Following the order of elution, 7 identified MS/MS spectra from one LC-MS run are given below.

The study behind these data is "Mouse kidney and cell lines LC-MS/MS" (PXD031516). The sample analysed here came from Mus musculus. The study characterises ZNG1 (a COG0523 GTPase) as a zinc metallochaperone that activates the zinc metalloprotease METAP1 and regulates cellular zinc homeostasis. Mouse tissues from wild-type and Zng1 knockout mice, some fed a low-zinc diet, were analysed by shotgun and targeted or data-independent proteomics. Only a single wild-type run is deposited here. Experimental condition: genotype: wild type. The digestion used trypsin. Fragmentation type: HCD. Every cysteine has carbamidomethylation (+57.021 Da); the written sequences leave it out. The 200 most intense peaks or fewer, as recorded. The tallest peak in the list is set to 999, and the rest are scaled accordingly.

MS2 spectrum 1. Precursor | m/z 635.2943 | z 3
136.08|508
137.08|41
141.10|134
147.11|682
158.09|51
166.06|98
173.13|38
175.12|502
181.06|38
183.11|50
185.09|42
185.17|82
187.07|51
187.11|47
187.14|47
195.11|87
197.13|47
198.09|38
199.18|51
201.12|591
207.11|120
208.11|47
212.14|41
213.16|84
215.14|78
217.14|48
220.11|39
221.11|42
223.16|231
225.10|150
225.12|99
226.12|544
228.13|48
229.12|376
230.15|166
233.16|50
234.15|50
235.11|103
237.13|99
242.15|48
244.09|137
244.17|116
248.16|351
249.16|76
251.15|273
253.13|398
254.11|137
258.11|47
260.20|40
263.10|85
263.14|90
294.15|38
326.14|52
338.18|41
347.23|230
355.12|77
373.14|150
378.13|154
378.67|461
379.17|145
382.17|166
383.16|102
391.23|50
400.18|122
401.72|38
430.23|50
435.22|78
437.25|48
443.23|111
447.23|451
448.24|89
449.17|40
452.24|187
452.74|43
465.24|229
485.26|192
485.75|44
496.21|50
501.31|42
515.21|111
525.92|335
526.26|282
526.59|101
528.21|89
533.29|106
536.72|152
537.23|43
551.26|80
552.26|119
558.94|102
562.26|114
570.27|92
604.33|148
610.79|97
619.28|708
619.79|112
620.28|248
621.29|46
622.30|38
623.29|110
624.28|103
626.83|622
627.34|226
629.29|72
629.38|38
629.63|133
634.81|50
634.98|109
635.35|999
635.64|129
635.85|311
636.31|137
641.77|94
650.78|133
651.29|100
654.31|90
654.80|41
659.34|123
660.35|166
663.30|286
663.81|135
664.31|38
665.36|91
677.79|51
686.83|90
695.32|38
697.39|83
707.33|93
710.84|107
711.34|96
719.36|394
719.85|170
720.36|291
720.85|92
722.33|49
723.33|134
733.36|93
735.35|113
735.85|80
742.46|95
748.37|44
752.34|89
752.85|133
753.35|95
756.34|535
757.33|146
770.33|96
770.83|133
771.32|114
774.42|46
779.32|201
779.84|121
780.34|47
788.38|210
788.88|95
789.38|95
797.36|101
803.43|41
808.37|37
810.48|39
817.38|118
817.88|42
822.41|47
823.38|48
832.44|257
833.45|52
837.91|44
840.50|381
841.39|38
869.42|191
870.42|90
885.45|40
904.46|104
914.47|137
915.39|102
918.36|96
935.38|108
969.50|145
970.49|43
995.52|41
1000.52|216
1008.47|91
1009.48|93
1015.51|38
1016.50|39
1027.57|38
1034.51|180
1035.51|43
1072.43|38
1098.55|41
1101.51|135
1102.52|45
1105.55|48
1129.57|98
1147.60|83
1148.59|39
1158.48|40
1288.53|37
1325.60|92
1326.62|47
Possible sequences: {"(fo)-NKEDQYEHLDAADVTK": "90%"}
PTMs: formylation on the N-terminus
Elemental formula: C80H122N22O32
Peaks accounted for:
147.11,y1
136.08,b2^2
253.13,b2-18
719.36,y7
248.16,y2
720.36,y7 iso1
832.44,y8
347.23,y3
779.32,b13^2
485.26,y9^2
230.15,y2-18
382.17,b3-18
536.72,b8^2
373.14,int. EDQ
604.33,y6
969.50,y9
254.11,b2-17
752.85,y13^2
650.78,b10^2
629.63,parent-17^3
770.83,b13-18^2 iso1
400.18,b3
817.38,y14^2
515.21,b4
935.38,b7
533.29,y5
383.16,b3-17
651.29,b10^2 iso1
770.33,b13-18^2
918.36,b7-17
753.35,y13^2 iso1
641.77,b10-18^2
686.83,y12-17^2
528.21,b8-17^2
355.12,int. EDQ-18
249.16,y2 iso1
629.29,parent-18^3
833.45,y8 iso1
258.11,b4^2
485.75,y9^2 iso1
537.23,b8^2 iso1
970.49,y9 iso1
817.88,y14^2 iso1
1098.55,y10
622.30,y11-18^2
1072.43,b8
808.37,y14-18^2

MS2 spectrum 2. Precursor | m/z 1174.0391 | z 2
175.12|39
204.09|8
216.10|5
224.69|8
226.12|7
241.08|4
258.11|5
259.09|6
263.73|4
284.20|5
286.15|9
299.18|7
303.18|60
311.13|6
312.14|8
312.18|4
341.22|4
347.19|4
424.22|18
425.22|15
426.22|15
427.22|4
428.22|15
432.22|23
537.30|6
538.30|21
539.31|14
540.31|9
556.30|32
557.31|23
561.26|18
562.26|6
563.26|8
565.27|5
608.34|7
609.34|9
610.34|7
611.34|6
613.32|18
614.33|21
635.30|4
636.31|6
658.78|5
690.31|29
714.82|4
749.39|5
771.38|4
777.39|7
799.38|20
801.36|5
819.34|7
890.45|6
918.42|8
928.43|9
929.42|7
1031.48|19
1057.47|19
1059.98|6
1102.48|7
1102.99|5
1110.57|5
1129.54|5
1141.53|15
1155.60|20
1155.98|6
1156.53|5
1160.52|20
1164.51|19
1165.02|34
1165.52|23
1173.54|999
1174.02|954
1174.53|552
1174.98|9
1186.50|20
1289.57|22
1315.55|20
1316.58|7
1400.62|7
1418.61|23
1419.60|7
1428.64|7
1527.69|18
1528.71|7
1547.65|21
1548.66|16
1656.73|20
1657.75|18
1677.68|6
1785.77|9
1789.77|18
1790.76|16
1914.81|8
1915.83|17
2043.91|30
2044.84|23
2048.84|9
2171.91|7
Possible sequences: {"AAREELEEEEELVEEEEQR isolated at M+1": "99%"}
PTMs: none
Elemental formula: C95H152N26O43
Peaks accounted for:
303.18,y2
175.12,y1
1165.02,parent-17^2
2043.91,b17
690.31,y5
1418.61,y11
432.22,y3
1289.57,y10
1547.65,y12
1160.52,y9
1186.50,b10
1656.73,b14
799.38,b7
1315.55,b11
1031.48,y8
1057.47,b9
1164.51,parent-18^2
1789.77,y14
561.26,y4
1527.69,b13
1915.83,b16 iso1
1790.76,y14 iso1
1548.66,y12 iso1
428.22,b4
928.43,b8
286.15,y2-17
1785.77,b15
918.42,y7
1914.81,b16
1419.60,y11 iso1
819.34,y6
1102.48,y17^2
299.18,b3
1400.62,y11-18
1428.64,b12
2171.91,b18
562.26,y4 iso1
1102.99,y17^2 iso1
258.11,int. EQ
714.82,b12^2

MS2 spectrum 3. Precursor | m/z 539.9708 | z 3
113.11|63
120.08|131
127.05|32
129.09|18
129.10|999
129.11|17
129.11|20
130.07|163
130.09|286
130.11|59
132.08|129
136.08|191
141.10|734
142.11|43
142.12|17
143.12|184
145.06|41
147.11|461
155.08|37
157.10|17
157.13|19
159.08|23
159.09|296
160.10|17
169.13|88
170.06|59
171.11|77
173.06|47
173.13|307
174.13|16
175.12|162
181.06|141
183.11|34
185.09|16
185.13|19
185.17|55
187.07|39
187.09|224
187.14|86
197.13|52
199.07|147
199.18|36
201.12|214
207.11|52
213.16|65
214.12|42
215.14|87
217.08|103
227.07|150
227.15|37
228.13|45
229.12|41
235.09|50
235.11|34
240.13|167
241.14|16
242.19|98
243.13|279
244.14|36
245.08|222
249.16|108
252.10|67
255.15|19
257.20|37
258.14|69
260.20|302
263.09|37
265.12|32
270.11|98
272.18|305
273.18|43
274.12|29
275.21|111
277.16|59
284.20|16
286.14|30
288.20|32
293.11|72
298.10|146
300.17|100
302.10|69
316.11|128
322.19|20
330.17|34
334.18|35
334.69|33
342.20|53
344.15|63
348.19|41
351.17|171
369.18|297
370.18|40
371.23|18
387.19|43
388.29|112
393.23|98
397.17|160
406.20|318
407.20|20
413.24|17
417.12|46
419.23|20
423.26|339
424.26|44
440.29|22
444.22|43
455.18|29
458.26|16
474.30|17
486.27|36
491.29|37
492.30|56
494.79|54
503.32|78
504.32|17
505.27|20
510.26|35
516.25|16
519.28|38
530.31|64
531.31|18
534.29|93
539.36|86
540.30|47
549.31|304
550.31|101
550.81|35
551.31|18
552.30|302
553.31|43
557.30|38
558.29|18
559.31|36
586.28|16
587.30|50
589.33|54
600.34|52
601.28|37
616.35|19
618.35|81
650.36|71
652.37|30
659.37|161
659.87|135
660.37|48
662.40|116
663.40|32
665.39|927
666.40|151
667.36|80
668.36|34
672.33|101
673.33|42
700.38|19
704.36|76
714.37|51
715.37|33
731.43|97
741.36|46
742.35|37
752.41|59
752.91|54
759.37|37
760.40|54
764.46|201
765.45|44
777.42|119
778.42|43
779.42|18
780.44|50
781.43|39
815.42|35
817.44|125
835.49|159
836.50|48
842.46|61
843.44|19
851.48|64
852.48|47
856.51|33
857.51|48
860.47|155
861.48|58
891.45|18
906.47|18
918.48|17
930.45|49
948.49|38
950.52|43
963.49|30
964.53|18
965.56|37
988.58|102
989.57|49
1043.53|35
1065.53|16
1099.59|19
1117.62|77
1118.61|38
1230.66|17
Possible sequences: {"LWSLEKELDDLKK isolated at M+1": "99%"}
PTMs: none
Elemental formula: C74H121N17O23
Peaks accounted for:
129.10,y1-18
147.11,y1
272.18,a2
159.09,imm W
130.09,y1-17
659.37,y11^2
860.47,y7
659.87,y11^2 iso1
388.29,y3
275.21,y2
988.58,y8
300.17,b2
731.43,y6
618.35,y5
503.32,y4
1117.62,y9
650.36,y11-18^2
842.46,y7-18
752.41,y12^2
861.48,y7 iso1
752.91,y12^2 iso1
494.79,y8^2
600.34,y5-18
660.37,y11^2 iso2
273.18,a2 iso1
1118.61,y9 iso1
257.20,y2-18
559.31,y9^2
1099.59,y9-18
843.44,y7-17
160.10,imm W iso1
504.32,y4 iso1

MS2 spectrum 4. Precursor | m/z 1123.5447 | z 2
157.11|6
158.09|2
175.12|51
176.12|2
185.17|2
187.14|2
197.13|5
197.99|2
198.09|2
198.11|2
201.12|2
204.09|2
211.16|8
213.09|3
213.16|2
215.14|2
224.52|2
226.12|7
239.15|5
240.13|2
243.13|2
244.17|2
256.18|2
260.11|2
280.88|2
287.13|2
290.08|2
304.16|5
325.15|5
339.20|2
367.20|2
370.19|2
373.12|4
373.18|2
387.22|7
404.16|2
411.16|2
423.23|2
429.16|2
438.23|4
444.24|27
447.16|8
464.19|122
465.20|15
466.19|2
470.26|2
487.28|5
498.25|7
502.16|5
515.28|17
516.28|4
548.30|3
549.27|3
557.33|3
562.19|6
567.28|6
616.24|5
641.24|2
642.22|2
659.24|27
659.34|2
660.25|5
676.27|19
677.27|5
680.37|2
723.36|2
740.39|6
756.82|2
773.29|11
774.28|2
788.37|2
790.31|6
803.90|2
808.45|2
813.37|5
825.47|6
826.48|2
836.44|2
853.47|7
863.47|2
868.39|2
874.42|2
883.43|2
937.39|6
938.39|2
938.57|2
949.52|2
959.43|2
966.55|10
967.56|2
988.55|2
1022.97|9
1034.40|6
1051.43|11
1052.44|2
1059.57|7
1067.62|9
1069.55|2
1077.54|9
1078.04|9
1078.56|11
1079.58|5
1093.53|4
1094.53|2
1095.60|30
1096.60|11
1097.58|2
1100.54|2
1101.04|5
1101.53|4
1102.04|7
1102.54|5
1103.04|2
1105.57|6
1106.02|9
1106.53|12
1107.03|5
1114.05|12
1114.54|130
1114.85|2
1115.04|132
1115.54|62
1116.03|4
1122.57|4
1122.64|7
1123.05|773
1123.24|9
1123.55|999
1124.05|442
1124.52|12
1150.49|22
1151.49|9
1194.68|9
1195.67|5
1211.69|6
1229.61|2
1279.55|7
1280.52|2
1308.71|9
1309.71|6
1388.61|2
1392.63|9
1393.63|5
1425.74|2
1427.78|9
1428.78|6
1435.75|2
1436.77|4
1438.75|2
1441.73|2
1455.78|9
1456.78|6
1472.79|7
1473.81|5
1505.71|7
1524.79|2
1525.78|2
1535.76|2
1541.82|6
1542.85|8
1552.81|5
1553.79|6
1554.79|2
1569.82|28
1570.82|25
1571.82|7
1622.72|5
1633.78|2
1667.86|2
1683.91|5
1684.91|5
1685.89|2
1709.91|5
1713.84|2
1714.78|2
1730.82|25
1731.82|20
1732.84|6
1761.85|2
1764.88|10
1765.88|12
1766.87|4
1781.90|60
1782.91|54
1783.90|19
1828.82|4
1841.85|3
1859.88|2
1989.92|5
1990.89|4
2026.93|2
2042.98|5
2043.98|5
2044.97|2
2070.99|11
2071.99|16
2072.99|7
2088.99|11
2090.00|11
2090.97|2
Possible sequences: {"RVMQPQILEVNFNPDCER isolated at M+1": "99%"}
PTMs: only the fixed ones
Elemental formula: C95H153N29O30S2
Peaks accounted for:
1123.55,parent^2 iso1
1123.05,parent^2
1124.05,parent^2 iso2
1115.04,parent-17^2 iso1
1114.54,parent-17^2
464.19,y3
1115.54,parent-17^2 iso2
1781.90,b15
1782.91,b15 iso1
175.12,y1
1095.60,b9
1569.82,b13
659.24,y5-17
1730.82,y14
1570.82,b13 iso1
1150.49,y9
1731.82,y14 iso1
1783.90,b15 iso2
676.27,y5
515.28,b4
2071.99,b17 iso1
465.20,y3 iso1
1765.88,b15-17 iso1
1114.05,parent-18^2
1096.60,b9 iso1
2090.00,y17 iso1
1078.56,b9-17
1051.43,y8
773.29,y6-17
2070.99,b17
2088.99,y17
1764.88,b15-17
966.55,b8
1308.71,b11
1427.78,a12
1392.63,y11
1455.78,b12
1151.49,y9 iso1
447.16,y3-17
226.12,int. QP
387.22,b3
1279.55,y10
498.25,b4-17
1571.82,b13 iso2
853.47,b7
2072.99,b17 iso2
1505.71,y12
1732.84,y14 iso2
1309.71,b11 iso1
740.39,b6
825.47,a7
157.11,y1-18
790.31,y6
937.39,y7
1541.82,a13
1428.78,a12 iso1
1034.40,y8-17
1456.78,b12 iso1
562.19,y4-17
304.16,y2
239.15,b2-17
487.28,a4
502.16,int. PDCE
1989.92,y16
1393.63,y11 iso1
2043.98,a17 iso1
660.25,y5-17 iso1
2042.98,a17
677.27,y5 iso1
1552.81,b13-17
1766.87,b15-17 iso2
373.12,int. PDC
516.28,b4 iso1
1116.03,parent-17^2 iso3
213.09,int. PD
548.30,b9^2
1841.85,y15-17
339.20,int. PQI
287.13,y2-17
370.19,b3-17
723.36,b6-17
158.09,y1-17
215.14,int. LE-28
938.39,y7 iso1
2044.97,a17 iso2
1633.78,y13
1438.75,b12-17
290.08,int. CE
256.18,b2
826.48,a7 iso1
260.11,int. MQ
836.44,b7-17
243.13,int. LE
176.12,y1 iso1

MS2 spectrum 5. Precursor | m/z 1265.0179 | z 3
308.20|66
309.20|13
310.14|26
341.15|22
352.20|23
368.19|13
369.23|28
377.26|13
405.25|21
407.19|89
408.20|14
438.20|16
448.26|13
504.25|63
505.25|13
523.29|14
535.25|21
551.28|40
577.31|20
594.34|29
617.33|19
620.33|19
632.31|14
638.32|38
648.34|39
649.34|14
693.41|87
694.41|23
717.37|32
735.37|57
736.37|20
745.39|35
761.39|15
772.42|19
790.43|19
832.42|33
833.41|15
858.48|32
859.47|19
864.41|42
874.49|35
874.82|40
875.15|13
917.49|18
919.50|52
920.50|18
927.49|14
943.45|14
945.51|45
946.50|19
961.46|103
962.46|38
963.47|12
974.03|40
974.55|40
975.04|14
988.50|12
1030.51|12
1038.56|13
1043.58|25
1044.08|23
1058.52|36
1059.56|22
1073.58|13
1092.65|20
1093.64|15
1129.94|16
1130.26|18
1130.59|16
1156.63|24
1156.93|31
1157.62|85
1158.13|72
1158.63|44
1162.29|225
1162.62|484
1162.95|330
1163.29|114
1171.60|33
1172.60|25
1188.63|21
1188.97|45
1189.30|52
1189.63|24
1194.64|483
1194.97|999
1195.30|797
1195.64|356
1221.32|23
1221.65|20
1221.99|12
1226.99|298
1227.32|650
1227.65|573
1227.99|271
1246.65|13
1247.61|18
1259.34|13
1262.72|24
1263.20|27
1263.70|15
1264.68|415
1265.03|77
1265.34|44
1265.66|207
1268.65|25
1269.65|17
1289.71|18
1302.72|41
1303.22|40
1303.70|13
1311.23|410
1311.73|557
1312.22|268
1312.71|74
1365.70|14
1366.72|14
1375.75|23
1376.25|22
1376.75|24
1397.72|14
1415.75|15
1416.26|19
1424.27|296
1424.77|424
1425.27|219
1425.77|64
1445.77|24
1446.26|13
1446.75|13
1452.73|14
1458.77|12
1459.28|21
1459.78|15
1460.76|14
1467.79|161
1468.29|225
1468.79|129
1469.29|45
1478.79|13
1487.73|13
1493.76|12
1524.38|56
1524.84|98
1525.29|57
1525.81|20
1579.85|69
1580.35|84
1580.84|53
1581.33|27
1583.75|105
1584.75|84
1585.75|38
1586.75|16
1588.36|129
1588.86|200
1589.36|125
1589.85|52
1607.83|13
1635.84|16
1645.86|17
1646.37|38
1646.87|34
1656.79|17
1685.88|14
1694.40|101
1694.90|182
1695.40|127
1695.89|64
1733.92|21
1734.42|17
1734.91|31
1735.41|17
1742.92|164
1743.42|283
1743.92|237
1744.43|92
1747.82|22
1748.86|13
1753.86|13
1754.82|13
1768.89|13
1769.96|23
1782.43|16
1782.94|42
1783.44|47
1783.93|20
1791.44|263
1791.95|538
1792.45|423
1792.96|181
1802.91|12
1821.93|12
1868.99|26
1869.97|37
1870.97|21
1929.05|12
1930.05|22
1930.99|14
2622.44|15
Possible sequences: {"LPPPPDQLSPEPPLPAAQPLTSASTLTRPEVPQPPR isolated at M+1": "98%"}
PTMs: none
Elemental formula: C171H275N45O52
Peaks accounted for:
1194.97,y34^3 iso1
1195.30,y34^3 iso2
1227.32,y35^3 iso1
1227.65,y35^3 iso2
1311.73,y25^2 iso1
1791.95,y34^2 iso1
1162.62,y33^3 iso1
1194.64,y34^3
1424.77,y27^2 iso1
1792.45,y34^2 iso2
1264.68,parent^3
1311.23,y25^2
1195.64,y34^3 iso3
1162.95,y33^3 iso2
1226.99,y35^3
1424.27,y27^2
1743.42,y33^2 iso1
1227.99,y35^3 iso3
1312.22,y25^2 iso2
1791.44,y34^2
1743.92,y33^2 iso2
1162.29,y33^3
1468.29,y28^2 iso1
1425.27,y27^2 iso2
1588.86,y30^2 iso1
1694.90,y32^2 iso1
1792.96,y34^2 iso3
1742.92,y33^2
1467.79,y28^2
1468.79,y28^2 iso2
1588.36,y30^2
1695.40,y32^2 iso2
1589.36,y30^2 iso2
1163.29,y33^3 iso3
1694.40,y32^2
1744.43,y33^2 iso3
407.19,int. PPPD
693.41,y6
1157.62,y22^2
1580.35,y30-17^2 iso1
1265.03,parent^3 iso1
1312.71,y25^2 iso3
1158.13,y22^2 iso1
1579.85,y30-17^2
308.20,b3
1425.77,y27^2 iso3
1695.89,y32^2 iso3
504.25,int. PPPPD
1580.84,y30-17^2 iso2
919.50,y8
1589.85,y30^2 iso3
1783.44,y34-17^2 iso1
1469.29,y28^2 iso3
945.51,b9
1158.63,y22^2 iso2
1782.94,y34-17^2
1302.72,y25-17^2
551.28,int. PPDQL
974.03,y18^2
1303.22,y25-17^2 iso1
648.34,int. PPPDQL
638.32,int. PPDQLS
1646.37,y31^2 iso1
745.39,b7
1646.87,y31^2 iso2
1171.60,b11
1734.91,y33-18^2 iso2
594.34,y5
369.23,y3
1581.33,y30-17^2 iso3
310.14,int. PPD
1268.65,b12
1172.60,b11 iso1
1376.75,y26^2 iso2
1375.75,y26^2
694.41,y6 iso1
352.20,y3-17
1376.25,y26^2 iso1
341.15,int. PDQ
1930.05,y18-17
405.25,b4
1459.28,y28-18^2 iso1
535.25,int. PPPDQ
1733.92,y33-18^2
577.31,y5-17
1783.93,y34-17^2 iso2
617.33,b6
946.50,b9 iso1
1416.26,y27-17^2 iso1
1734.42,y33-18^2 iso1
1645.86,y31^2
1269.65,b12 iso1
1735.41,y33-18^2 iso3
438.20,int. PPDQ
1415.75,y27-17^2
1459.78,y28-18^2 iso2
1365.70,b13
408.20,int. PPPD iso1
1685.88,y32-17^2
1366.72,b13 iso1
649.34,int. PPPDQL iso1
927.49,b9-18
632.31,int. PPPPDQ
505.25,int. PPPPD iso1
1478.79,b14
1073.58,y20^2
368.19,int. PAAQ
377.26,a4
309.20,b3 iso1
1458.77,y28-18^2
1929.05,y18-18

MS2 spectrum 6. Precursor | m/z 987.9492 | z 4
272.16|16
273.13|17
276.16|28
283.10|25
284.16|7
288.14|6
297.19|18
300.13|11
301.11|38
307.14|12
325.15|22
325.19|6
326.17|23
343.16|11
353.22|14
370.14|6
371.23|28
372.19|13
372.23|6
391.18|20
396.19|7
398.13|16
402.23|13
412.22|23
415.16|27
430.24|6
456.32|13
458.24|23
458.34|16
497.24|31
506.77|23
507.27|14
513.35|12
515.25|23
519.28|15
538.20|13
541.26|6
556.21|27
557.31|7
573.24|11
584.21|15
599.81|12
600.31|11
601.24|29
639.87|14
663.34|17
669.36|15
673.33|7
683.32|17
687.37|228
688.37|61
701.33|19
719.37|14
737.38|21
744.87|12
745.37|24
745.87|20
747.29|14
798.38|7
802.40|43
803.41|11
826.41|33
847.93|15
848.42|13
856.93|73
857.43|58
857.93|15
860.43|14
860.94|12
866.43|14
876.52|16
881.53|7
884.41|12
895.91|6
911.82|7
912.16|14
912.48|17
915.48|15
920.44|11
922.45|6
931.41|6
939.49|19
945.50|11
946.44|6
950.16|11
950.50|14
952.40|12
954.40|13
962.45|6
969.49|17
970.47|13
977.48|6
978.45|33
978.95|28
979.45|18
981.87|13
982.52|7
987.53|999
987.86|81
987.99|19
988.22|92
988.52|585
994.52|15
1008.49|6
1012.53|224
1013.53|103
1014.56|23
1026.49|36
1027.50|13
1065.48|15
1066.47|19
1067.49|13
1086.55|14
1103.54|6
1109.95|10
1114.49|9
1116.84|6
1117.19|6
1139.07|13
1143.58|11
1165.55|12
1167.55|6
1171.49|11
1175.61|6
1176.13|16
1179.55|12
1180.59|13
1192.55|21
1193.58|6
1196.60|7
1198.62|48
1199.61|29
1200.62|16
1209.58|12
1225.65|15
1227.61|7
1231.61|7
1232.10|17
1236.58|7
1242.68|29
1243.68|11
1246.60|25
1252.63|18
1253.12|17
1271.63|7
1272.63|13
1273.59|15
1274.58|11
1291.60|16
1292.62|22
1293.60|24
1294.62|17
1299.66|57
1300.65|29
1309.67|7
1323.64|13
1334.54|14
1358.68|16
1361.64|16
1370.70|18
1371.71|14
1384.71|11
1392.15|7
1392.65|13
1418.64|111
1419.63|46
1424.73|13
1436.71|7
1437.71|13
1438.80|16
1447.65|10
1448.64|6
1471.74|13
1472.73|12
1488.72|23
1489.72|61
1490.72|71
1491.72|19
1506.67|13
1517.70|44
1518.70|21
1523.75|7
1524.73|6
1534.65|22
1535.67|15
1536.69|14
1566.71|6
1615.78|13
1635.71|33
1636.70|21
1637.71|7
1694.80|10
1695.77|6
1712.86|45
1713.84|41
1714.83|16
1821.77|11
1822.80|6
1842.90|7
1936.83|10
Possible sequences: {"DGQNWTSLYTHVDDCSLNEPGSTATWPLDPAKDEK isolated at M+1": "98%"}
PTMs: only the fixed ones
Elemental formula: C170H251N45O62S
Peaks accounted for:
687.37,y6
1012.53,y9
1013.53,y9 iso1
856.93,y16^2
688.37,y6 iso1
857.43,y16^2 iso1
1299.66,y11
1198.62,y10
1712.86,y16
802.40,y7
301.11,b3
1026.49,y19-17^2
601.24,b5
276.16,y2
415.16,b4
283.10,b3-18
506.77,y9^2
326.17,int. PLD
458.24,y8^2
412.22,int. DPAK
391.18,y3
297.19,int. PAK
1370.70,y12
398.13,b4-17
1065.48,b9
519.28,y4
669.36,y6-18
915.48,y8
994.52,y9-18
857.93,y16^2 iso2
847.93,y16-18^2
1273.59,y23^2
584.21,b5-17
1371.71,y12 iso1
507.27,y9^2 iso1
1180.59,y10-18
1615.78,y15
1471.74,y13
848.42,y16-17^2
1472.73,y13 iso1
599.81,y10^2
343.16,int. PGST
600.31,y10^2 iso1
300.13,int. GQN
803.41,y7 iso1
573.24,a5
1109.95,b19-17^2
541.26,int. PAKDE
288.14,int. WT

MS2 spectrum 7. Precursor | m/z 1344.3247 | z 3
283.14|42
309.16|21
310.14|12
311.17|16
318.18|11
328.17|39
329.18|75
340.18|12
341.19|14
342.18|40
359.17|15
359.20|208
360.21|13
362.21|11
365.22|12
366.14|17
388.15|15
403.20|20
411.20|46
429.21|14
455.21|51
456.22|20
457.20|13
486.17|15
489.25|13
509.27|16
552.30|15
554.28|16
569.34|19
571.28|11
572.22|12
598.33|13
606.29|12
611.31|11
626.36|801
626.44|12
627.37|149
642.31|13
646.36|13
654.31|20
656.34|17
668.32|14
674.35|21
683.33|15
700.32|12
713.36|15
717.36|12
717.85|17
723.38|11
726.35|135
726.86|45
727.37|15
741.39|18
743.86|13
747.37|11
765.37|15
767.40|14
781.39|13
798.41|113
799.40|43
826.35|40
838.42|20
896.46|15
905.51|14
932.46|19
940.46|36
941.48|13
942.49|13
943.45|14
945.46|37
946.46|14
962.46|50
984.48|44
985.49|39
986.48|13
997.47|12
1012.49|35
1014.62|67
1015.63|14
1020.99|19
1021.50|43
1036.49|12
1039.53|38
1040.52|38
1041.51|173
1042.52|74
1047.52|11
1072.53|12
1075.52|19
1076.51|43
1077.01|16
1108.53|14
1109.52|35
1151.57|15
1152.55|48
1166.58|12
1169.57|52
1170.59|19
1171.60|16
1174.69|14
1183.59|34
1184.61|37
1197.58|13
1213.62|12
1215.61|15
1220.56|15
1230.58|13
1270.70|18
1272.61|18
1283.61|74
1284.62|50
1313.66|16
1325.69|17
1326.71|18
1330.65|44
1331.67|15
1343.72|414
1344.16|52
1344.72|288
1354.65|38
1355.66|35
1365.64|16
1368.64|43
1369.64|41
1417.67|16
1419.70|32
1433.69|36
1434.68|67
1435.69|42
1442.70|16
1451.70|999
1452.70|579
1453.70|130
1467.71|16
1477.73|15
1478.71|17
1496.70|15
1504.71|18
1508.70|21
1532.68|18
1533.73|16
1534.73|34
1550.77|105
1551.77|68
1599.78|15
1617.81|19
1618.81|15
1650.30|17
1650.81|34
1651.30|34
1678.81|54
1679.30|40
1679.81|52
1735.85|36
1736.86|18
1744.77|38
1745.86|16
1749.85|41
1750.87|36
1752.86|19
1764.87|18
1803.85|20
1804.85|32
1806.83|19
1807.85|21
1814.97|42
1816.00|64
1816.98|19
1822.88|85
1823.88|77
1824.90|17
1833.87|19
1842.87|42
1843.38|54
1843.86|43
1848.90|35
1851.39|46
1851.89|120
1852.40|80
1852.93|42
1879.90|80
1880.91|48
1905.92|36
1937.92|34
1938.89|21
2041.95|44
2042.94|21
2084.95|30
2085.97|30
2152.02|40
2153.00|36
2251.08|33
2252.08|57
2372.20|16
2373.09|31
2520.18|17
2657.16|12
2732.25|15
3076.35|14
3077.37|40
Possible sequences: {"SLQPTFGPATLFNHFSSLFDSGQVPANQGWGDGPLPSR isolated at M+1": "95%"}
PTMs: none
Elemental formula: C183H265N49O55
Peaks accounted for:
1451.70,y14
626.36,y6
1452.70,y14 iso1
359.20,y3
1041.51,y10
627.37,y6 iso1
726.35,y14^2
1453.70,y14 iso2
1851.89,y35^2 iso1
798.41,y8
1550.77,y15
1822.88,y18
1852.40,y35^2 iso2
1823.88,y18 iso1
329.18,b3
1283.61,y12
1042.52,y10 iso1
1551.77,y15 iso1
1434.68,y14-17
1843.38,y35-17^2 iso1
1678.81,y16
1169.57,y11
1679.81,y16 iso1
1284.62,y12 iso1
1152.55,y11-17
1851.39,y35^2
411.20,int. PANQ
726.86,y14^2 iso1
984.48,y9
283.14,int. PAN
1435.69,y14-17 iso1
1842.87,y35-17^2
342.18,y3-17
985.49,y9 iso1
1354.65,y13
1433.69,y14-18
1735.85,y17
1355.66,y13 iso1
1534.73,y15-17 iso1
1937.92,y19
1650.81,y31^2 iso1
1651.30,y31^2 iso2
1804.85,y18-18
2084.95,y20
674.35,b6
403.20,int. PTFG
569.34,y5
741.39,y7
1736.86,y17 iso1
1650.30,y31^2
717.85,y14-17^2
656.34,b6-18
1824.90,y18 iso2
509.27,b5-18
1745.86,b16
1533.73,y15-17
311.17,b3-18
1365.64,b26-17^2
552.30,y5-17
388.15,int. DSGQ
1151.57,y11-18
713.36,b7-18
360.21,y3 iso1
781.39,y8-17
642.31,y12^2
646.36,a6
365.22,int. GPLP
723.38,y7-18
362.21,int. TLF